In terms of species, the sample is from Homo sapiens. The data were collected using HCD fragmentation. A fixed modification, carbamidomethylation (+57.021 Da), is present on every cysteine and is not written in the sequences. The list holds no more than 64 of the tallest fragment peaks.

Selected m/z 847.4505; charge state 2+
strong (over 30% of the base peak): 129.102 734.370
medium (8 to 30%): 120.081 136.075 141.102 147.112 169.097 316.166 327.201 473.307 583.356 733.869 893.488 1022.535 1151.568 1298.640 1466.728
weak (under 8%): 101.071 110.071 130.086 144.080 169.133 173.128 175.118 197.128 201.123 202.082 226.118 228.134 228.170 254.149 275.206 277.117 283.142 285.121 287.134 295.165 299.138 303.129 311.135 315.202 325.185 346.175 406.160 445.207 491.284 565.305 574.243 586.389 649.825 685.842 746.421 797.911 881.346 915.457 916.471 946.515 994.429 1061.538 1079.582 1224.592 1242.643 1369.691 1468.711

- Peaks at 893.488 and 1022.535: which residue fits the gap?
  They sit 129.047 apart, and that matches glutamate (E) (residue mass 129.043).

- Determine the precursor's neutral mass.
  1692.886 Da = 2 × (m/z − 1.00728).

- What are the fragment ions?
  147.112 y1, 275.206 y2, 473.307 y4, 586.389 y5, 746.421 y6, 893.488 y7, 1022.535 y8, 1151.568 y9, 1298.640 y10, 649.825 y10²⁺, 1466.728 y12, 733.869 y12²⁺, 797.911 y13²⁺, 228.170 b2, 129.102 y1-H2O, 130.086 y1-NH3, 316.166 int(PAF), 327.201 int(PTK), 406.160 int(FEE), 445.207 int(PAFE), 120.081 Imm-F, 734.370 y12²⁺ M+1

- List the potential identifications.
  {"VKPAFEEFCLPTKK": "confident"}

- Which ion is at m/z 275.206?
  The ion y2 accounts for m/z 275.206: the last 2 residues (KK), charge 1+.

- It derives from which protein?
  Uridine-cytidine kinase 1 (UCK1, Q9HA47), residues 191 to 204 (shared; other genes: 1).